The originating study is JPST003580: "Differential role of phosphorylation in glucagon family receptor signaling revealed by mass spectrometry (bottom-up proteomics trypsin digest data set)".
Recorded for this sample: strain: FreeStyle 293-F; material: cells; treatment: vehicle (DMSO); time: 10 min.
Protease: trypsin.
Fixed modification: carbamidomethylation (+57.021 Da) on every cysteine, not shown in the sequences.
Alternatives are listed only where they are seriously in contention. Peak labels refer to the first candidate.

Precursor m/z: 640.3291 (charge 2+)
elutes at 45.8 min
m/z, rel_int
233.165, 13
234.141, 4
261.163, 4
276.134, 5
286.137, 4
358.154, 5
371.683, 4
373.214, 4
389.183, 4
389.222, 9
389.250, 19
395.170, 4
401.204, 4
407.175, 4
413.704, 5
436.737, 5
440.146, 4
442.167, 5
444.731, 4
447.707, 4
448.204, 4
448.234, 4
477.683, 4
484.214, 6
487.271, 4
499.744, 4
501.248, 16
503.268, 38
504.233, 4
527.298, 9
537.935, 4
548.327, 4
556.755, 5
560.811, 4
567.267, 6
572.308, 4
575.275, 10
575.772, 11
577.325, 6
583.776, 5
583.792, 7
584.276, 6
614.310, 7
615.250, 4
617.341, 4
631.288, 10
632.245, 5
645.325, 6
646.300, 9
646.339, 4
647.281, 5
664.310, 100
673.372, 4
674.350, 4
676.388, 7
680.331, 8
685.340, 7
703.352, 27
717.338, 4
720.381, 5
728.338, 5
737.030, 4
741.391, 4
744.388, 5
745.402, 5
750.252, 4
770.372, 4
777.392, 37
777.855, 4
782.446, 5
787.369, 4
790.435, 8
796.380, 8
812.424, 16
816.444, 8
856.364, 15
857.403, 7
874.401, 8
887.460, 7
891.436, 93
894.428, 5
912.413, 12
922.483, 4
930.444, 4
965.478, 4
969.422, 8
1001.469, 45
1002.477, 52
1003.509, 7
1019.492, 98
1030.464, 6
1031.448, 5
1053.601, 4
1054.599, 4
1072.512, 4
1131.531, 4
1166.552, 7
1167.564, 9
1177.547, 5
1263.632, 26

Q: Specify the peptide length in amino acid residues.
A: 10 residues long.

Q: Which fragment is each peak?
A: 233.165 -> a2, 261.163 -> b2, 276.134 -> internal FQ, 389.222 -> b3, 389.250 -> y3, 501.248 -> y8-H2O++, 503.268 -> b4, 575.275 -> y9-NH3++, 575.772 -> y9-NH3++ isotope, 583.792 -> y9++, 646.300 -> y5-H2O, 647.281 -> y5-NH3, 664.310 -> y5, 777.392 -> y6, 874.401 -> y7-NH3, 891.436 -> y7, 1001.469 -> y8-H2O, 1002.477 -> y8-NH3, 1019.492 -> y8, 1166.552 -> y9, 1167.564 -> y9 isotope

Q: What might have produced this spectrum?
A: IFQNLCDITR
Conf.: confident
Runners-up: none

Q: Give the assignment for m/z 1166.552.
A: The m/z 1166.552 peak is y9, meaning the last 9 residues (FQNLCDITR), charge 1+.

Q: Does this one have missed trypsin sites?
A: No missed sites.

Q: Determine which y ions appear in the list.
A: y3, y5, y6, y7, y8 and y9.